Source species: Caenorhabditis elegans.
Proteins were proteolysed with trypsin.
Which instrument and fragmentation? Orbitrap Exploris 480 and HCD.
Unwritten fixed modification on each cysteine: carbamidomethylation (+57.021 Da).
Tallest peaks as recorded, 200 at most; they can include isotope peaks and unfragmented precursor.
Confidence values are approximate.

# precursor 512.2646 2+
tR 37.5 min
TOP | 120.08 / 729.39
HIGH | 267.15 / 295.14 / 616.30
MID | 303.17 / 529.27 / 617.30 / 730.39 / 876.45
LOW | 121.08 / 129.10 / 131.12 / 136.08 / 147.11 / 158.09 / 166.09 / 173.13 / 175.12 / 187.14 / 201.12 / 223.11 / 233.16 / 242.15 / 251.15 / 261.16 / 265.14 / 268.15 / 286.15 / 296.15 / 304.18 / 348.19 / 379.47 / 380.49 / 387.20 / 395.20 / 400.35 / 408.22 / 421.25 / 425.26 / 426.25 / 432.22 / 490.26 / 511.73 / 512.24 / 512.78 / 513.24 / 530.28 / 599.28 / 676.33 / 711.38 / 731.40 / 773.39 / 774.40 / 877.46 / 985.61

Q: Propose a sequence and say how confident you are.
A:
1. FFLSPEQR 99%

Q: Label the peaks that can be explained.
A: 120.08 (immonium F); 729.39 (y(6)); 267.15 (a(2)); 616.30 (y(5)); 295.14 (b(2)); 529.27 (y(4)); 730.39 (y(6) 13C); 303.17 (y(2)); 617.30 (y(5) 13C); 876.45 (y(7)); 175.12 (y(1)); 268.15 (a(2) 13C); 530.28 (y(4) 13C); 121.08 (immonium F 13C); 265.14 (y(4)²⁺); 201.12 (int LS); 233.16 (int FL-CO); 296.15 (b(2) 13C); 173.13 (int LS-CO); 599.28 (y(5)-NH3); 711.38 (y(6)-H2O); 261.16 (int FL); 286.15 (y(2)-NH3); 408.22 (b(3)); 432.22 (y(3)); 158.09 (y(1)-NH3)

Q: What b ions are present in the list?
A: b2 and b3.